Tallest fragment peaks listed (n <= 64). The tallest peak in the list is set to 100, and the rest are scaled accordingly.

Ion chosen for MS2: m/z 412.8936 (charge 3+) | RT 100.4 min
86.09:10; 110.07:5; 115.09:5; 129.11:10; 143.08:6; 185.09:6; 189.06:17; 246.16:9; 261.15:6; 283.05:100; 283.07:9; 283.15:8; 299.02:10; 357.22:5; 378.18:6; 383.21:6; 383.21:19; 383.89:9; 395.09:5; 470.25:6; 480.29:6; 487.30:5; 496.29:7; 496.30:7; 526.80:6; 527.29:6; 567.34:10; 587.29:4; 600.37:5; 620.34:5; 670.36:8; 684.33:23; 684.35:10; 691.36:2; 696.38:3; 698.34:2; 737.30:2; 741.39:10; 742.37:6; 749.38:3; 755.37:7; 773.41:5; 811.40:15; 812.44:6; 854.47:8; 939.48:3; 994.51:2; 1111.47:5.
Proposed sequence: SPLKDEAIHAR
P(correct): 99%
Modified residues: none
Formula: C53H89N17O17
Monoisotopic mass: 1235.6622 Da
Matched intensity: 31%
Cleavages seen: 9 of 10
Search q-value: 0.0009
Residues the ladder does not order: A10-R11
Fragment assignments: 246.16 (y2); 383.21 (y3); 496.30 (y4); 567.34 (y5); 696.38 (y6); 811.40 (y7); 939.48 (y8); 470.25 (y8²⁺); 526.80 (y9²⁺); 383.89 (y10³⁺); 185.09 (b2); 670.36 (b6); 741.39 (b7); 854.47 (b8); 86.09 (L/I immonium); 110.07 (H immonium)

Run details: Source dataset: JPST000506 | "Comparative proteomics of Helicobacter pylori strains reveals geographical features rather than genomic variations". Conditions of this sample: organism: Helicobacter pylori. Enzyme used for proteolysis: trypsin.